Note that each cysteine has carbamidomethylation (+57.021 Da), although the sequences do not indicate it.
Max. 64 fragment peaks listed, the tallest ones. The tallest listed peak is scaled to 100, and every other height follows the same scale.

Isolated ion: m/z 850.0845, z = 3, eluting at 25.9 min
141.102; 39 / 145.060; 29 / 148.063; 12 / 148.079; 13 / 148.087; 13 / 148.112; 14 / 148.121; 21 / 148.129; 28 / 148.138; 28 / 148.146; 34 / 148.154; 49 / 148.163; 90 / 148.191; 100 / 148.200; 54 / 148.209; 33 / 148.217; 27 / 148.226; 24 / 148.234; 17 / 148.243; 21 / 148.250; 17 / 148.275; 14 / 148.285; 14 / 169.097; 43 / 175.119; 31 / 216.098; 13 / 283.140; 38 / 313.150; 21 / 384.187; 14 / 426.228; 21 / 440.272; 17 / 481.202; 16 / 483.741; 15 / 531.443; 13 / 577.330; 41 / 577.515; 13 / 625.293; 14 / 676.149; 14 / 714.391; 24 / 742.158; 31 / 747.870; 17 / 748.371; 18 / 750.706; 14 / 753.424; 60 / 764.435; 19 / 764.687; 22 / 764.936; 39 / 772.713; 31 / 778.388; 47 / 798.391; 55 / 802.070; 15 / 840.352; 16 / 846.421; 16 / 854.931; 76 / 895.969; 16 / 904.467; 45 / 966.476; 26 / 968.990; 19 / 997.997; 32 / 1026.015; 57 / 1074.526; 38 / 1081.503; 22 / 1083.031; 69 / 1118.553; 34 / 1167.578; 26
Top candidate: no reliable match
Measured neutral mass: 2547.232 Da

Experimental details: The peptides come from proteins digested with trypsin. The peptides were measured on Orbitrap Fusion.